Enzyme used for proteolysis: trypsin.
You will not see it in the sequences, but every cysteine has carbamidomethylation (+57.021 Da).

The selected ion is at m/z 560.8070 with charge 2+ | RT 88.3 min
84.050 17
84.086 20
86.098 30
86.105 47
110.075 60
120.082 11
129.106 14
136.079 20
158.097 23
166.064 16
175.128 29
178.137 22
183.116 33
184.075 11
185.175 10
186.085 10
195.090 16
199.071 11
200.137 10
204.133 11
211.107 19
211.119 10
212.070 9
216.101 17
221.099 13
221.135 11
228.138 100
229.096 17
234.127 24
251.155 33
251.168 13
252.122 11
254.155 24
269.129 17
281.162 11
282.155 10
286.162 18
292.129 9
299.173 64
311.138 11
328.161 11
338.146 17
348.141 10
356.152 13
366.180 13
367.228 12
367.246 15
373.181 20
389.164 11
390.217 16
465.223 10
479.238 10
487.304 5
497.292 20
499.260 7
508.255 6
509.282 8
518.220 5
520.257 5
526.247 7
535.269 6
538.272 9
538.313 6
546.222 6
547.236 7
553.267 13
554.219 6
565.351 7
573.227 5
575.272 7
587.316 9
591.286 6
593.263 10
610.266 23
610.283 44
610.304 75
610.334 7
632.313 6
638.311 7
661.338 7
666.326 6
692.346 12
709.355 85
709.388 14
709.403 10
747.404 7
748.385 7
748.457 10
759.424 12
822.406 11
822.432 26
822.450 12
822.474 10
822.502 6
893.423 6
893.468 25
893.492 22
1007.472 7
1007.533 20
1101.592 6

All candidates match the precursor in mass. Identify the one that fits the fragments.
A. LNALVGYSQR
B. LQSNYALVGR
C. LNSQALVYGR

(A)
b and y ions matched: 9 for A, 1 for B and 3 for C.

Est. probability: 99%
Ions assigned: 86.098: Imm-L/I, 136.079: Imm-Y, 200.137: a2, 211.107: b2-NH3, 228.138: b2, 281.162: b3-H2O, 299.173: b3, 373.181: y3-NH3, 390.217: y3, 535.269: y4-H2O, 553.267: y4, 593.263: y5-NH3, 610.304: y5, 692.346: y6-NH3, 709.355: y6, 822.450: y7, 893.492: y8, 1007.533: y9